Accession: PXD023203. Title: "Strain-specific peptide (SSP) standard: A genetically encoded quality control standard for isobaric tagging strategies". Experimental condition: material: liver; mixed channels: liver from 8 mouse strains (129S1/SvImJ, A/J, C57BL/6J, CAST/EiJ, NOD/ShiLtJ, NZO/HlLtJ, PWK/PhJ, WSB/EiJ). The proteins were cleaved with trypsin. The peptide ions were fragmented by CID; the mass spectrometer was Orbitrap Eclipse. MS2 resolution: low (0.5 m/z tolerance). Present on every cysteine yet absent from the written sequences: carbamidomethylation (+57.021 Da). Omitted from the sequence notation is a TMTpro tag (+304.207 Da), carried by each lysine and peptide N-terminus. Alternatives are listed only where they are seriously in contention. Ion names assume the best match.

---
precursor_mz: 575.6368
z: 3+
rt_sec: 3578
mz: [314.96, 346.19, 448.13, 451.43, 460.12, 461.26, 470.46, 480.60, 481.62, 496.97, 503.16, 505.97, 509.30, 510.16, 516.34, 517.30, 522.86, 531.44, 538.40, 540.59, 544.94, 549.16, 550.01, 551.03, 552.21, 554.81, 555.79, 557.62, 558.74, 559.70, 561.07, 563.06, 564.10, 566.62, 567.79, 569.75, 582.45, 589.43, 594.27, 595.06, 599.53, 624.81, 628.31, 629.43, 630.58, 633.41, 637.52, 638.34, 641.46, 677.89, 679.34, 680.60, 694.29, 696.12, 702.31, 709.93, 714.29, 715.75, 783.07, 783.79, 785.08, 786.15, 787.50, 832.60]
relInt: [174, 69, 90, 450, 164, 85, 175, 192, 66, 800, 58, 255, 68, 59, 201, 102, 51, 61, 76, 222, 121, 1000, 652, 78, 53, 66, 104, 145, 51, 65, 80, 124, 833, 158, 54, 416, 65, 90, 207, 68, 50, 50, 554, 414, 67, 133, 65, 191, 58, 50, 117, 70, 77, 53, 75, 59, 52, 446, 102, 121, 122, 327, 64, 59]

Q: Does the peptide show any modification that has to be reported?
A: None.

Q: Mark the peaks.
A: 460.12 -> y4, 628.31 -> y6, 786.15 -> y8, 566.62 -> y11++, 594.27 -> b3, 505.97 -> b7++, 549.16 -> b8++, 633.41 -> b10++, 496.97 -> b7-H2O++, 569.75 -> precursor-H2O+++

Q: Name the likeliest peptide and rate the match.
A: SAMPFTASPAPSTR - 0.99